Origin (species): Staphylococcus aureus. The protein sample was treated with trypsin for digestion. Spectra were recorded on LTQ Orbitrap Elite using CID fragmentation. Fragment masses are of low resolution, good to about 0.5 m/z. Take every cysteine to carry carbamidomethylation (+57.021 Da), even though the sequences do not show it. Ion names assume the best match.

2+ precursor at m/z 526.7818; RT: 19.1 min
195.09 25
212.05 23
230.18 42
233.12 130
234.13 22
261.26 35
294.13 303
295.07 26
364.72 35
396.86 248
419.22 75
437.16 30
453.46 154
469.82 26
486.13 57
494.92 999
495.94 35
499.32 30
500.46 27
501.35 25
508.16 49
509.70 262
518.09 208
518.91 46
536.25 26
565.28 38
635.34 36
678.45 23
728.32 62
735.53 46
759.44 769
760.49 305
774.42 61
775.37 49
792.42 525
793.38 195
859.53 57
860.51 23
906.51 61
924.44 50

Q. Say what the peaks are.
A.
b7: 759.44
y7: 792.42
b7 isotope: 760.49
y2: 294.13
y7++: 396.86
precursor-H2O++: 518.09
y7 isotope: 793.38
y8++: 453.46
a2: 233.12
y7-H2O: 774.42
b8: 906.51
y6: 735.53
y4: 565.28
b2: 261.26
y5: 678.45

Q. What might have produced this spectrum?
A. FLGGIRDM(+15.99)K
ID confidence: 99%

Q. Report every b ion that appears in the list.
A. b2, b7 and b8.